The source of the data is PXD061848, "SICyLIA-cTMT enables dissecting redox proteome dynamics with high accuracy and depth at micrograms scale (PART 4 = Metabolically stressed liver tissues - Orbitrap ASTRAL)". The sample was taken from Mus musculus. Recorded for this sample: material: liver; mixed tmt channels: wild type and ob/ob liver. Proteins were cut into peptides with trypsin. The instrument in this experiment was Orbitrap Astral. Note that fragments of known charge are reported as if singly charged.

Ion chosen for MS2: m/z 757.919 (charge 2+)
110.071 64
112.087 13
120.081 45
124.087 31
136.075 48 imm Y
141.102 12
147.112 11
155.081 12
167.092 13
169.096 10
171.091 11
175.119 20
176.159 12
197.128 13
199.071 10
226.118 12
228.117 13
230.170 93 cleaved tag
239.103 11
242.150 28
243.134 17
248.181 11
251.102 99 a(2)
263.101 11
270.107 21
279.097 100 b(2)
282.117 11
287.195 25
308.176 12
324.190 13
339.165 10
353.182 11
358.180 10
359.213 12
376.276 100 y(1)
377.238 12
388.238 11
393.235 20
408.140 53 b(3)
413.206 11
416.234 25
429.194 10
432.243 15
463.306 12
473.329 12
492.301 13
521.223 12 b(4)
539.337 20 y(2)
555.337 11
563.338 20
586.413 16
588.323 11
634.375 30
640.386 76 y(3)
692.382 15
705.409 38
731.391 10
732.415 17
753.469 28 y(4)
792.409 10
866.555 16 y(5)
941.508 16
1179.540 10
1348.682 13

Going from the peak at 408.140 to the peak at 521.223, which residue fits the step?
Peak-to-peak difference 113.083; matches leucine or isoleucine (L/I), residue mass 113.084.

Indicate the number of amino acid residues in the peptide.
10 residues long.

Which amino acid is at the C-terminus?
Lysine (K).

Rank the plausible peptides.
DYELQLITYK(tmt) [very strong, 99%]